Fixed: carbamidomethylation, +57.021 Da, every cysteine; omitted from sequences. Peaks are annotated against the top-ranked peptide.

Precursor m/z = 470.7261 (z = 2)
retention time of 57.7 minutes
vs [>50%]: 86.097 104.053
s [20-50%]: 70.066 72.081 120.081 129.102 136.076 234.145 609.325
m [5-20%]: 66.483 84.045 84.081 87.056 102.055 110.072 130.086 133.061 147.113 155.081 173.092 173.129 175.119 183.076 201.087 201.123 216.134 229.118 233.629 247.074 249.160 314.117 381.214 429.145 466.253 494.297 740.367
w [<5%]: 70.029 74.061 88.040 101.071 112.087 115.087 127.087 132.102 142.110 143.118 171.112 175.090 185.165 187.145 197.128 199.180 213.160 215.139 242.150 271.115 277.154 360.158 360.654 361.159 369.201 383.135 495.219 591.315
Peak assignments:
147.113 → y(1) +K
234.145 → y(2) +S
381.214 → y(3) +F
494.297 → y(4) +L
609.325 → y(5) +D
740.367 → y(6) +M
201.087 → b(2) +EA
129.102 → y(1)-18
130.086 → y(1)-17
216.134 → y(2)-18
591.315 → y(5)-18
183.076 → b(2)-18
314.117 → b(3)-18
429.145 → b(4)-18
102.055 → a(1)
173.092 → a(2)
201.123 → DL-28 internal
229.118 → DL internal
247.074 → MD internal
360.158 → MDL internal
84.045 → Imm-E-18
84.081 → Imm-K-17
86.097 → Imm-L/I
88.040 → Imm-D
104.053 → Imm-M
120.081 → Imm-F
Putative peptide: EAMDLFSK 0.99
Modifications: none | Precursor error: +0.5 ppm | Cleavages seen: 6 of 7 | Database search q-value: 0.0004 | Source protein: Alpha-SNAP (GL50803_0017224, A8B9B7) | Location: 137-144 | Species: Giardia intestinalis | Order not shown by the fragments: E1-A2

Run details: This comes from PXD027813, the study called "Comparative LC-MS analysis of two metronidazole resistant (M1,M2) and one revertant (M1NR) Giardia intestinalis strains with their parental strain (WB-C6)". The sample was prepared from Giardia lamblia ATCC 50803. The enzyme used for digestion was trypsin. The spectra come from Q Exactive Plus, and fragmentation was by HCD.